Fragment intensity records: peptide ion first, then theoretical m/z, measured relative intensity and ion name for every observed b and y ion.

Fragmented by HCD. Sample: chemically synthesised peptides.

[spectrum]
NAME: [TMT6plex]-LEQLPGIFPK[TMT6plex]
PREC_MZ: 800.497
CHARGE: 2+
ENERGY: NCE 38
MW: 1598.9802
mass	INTENSITY	annotation
343.254	1800	b1
376.276	1500	y1
472.297	3701	b2
473.328	9999	y2
600.355	7597	b3
620.397	2600	y3
713.440	4399	b4
733.481	300	y4
790.502	500	y5
810.492	200	b5
867.514	1100	b6
887.555	4499	y6
980.598	1100	b7
1000.639	400	y7
1127.666	800	b8
1257.740	200	y9

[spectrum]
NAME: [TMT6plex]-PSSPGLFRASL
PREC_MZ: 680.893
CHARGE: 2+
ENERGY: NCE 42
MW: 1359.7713
mass	INTENSITY	annotation
132.102	1800	y1
219.134	2199	y2
414.255	4599	b2
446.272	1500	y4
501.287	5497	b3
536.311	3899	b8^2
571.830	800	b9^2
593.341	1300	y5
615.346	1700	b10^2
655.361	9999	b5
706.425	400	y6
763.446	700	y7
768.445	9999	b6
860.499	4899	y8
915.514	1999	b7
947.531	1800	y9
1034.563	1899	y10

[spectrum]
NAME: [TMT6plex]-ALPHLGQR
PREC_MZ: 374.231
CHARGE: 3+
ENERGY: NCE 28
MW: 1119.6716
mass	INTENSITY	annotation
175.119	1200	y1
237.145	200	y4^2
301.207	1200	b1
303.178	200	y2
305.675	500	y5^2
324.705	6201	b4^2
354.201	1100	y6^2
360.199	6298	y3
381.247	500	b5^2
409.758	300	b6^2
410.743	100	y7^2
414.291	9999	b2
473.283	6000	y4
473.787	200	b7^2
511.344	1500	b3
610.342	900	y5
648.403	500	b4
707.395	200	y6

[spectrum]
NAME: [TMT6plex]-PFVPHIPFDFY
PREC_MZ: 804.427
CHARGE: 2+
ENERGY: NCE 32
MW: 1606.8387
mass	INTENSITY	annotation
182.081	300	y1
329.150	500	y2
404.239	3798	b5^2
460.781	1400	b6^2
474.291	1500	b2
509.308	200	b7^2
573.360	8998	b3
582.842	200	b8^2
591.245	200	y4
640.355	1700	b9^2
670.413	600	b4
688.298	5097	y5
713.890	500	b10^2
801.382	500	y6
807.471	9999	b5
920.556	6601	b6
1035.493	400	y8

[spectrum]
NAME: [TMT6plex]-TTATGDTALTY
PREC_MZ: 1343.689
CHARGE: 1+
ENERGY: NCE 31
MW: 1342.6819
mass	INTENSITY	annotation
331.218	1500	b1
432.266	1899	b2
503.303	2900	b3
604.350	2800	b4
661.372	1100	b5
776.399	9999	b6
877.446	4499	b7
948.484	7099	b8
1061.568	4499	b9
1162.615	1700	b10

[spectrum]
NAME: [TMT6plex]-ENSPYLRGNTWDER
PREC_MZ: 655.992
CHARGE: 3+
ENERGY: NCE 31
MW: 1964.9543
mass	INTENSITY	annotation
175.119	2353	y1
304.162	7060	y2
560.288	588	b3
820.404	588	b5
831.907	9999	b12^2
896.429	1177	b13^2

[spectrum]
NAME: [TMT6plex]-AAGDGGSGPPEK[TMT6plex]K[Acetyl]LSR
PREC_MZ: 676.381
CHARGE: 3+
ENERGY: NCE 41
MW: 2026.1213
mass	INTENSITY	annotation
175.119	7299	y1
262.151	2199	y2
301.207	7597	b1
372.244	4099	b2
375.235	1500	y3
429.266	2199	b3
451.803	2099	y5^2
544.293	9999	b4
545.341	1700	y4
564.851	800	y7^2
601.314	1999	b5
613.377	4099	y8^2
641.888	1800	y9^2
658.336	3601	b6
685.404	1000	y10^2
713.914	500	y11^2
741.901	700	b12^2
742.425	6401	y12^2
745.368	3200	b7
799.939	500	y13^2
802.389	7797	b8
826.954	800	b13^2
828.449	1000	y14^2
863.968	1600	y15^2
902.598	900	y5
927.012	1500	b15^2
1125.537	600	b11
1128.694	2500	y7
1225.747	800	y8
1282.768	500	y9
1483.843	400	y12

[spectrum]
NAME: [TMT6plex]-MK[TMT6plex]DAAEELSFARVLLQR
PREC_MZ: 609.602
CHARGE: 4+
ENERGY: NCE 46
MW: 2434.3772
mass	INTENSITY	annotation
175.119	9999	y1
303.178	1300	y2
359.738	400	b2^2
361.211	1600	b1
392.761	200	y6^2
416.262	1800	y3
417.251	9701	b3^2
428.280	200	y7^2
452.770	2900	b4^2
488.289	3899	b5^2
501.814	400	y8^2
529.346	2900	y4
545.330	600	y9^2
552.810	8398	b6^2
601.872	2199	y10^2
603.331	4699	b12^3
617.331	9799	b7^2
628.414	3200	y5
636.354	700	b13^3
666.393	1200	y11^2
673.873	2300	b8^2
674.048	300	b14^3
692.399	400	y16^3
711.743	100	b15^3
717.389	1999	b9^2
730.915	600	y12^2
754.429	600	b16^3
766.433	500	y13^2
790.923	300	b10^2
801.952	2800	y14^2
826.442	800	b11^2
833.496	400	b3
859.465	700	y15^2
975.570	700	b5
1002.621	200	y8
1089.653	200	y9
1104.612	400	b6
1233.655	400	b7

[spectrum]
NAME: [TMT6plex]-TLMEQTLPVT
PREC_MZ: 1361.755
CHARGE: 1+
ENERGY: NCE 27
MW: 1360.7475
mass	INTENSITY	annotation
316.187	100	y3
331.218	100	b1
444.302	300	b2
575.342	500	b3
704.385	1000	b4
832.444	1400	b5
933.491	4099	b6
1046.575	9999	b7
1143.628	400	b8
1242.697	2099	b9

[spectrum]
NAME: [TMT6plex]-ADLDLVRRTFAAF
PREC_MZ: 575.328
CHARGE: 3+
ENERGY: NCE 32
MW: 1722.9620
mass	INTENSITY	annotation
166.086	1875	y1
237.123	937	y2
416.234	2500	b2
529.318	312	b3
540.819	9999	y9^2
644.345	6249	b4
654.875	2500	y11^2
757.429	312	b5

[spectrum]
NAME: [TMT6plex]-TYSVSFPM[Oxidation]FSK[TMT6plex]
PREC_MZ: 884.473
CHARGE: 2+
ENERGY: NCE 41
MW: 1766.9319
mass	INTENSITY	annotation
331.218	6601	b1
376.276	5400	y1
463.308	3501	y2
494.281	5000	b2
581.313	9999	b3
610.376	3000	y3
680.382	5297	b4
757.412	200	y4
767.414	7499	b5
854.464	500	y5
914.482	2199	b6
1011.535	300	b7
1187.633	200	y8

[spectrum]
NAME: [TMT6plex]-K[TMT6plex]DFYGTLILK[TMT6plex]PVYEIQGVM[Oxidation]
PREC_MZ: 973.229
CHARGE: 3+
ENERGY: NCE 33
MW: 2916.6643
mass	INTENSITY	annotation
166.053	7797	y1
265.122	1800	y2
322.143	1600	y3
351.731	1400	b2^2
425.265	300	b3^2
450.202	1400	y4
506.797	600	b4^2
535.308	400	b5^2
563.286	400	y5
585.832	1700	b6^2
587.428	400	b1
642.374	3300	b7^2
698.916	2900	b8^2
702.455	800	b2
755.458	1000	b9^2
849.523	200	b3
934.087	9999	b10^2
982.613	200	b11^2
1012.587	200	b4
1032.147	1400	b12^2
1051.513	300	y9
1069.608	100	b5
1113.679	1000	b13^2
1170.656	200	b6
1178.200	3899	b14^2
1234.742	1999	b15^2
1283.740	400	b7
1298.771	1400	b16^2
1327.282	1000	b17^2
1396.824	400	b8
1408.771	100	y10
1509.908	300	b9

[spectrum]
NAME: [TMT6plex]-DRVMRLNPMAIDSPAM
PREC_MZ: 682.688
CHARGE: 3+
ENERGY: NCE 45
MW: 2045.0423
mass	INTENSITY	annotation
150.058	7826	y1
221.095	3479	y2
251.153	870	b2^2
318.148	3479	y3
345.197	6088	b1
366.207	217	b4^2
444.258	2174	b5^2
500.800	1305	b6^2
501.298	1957	b2
557.821	3479	b7^2
600.367	435	b3
606.348	3261	b8^2
671.868	7607	b9^2
707.386	7826	b10^2
731.407	652	b4
763.928	2610	b11^2
821.442	9999	b12^2
864.958	435	b13^2
1000.592	435	b6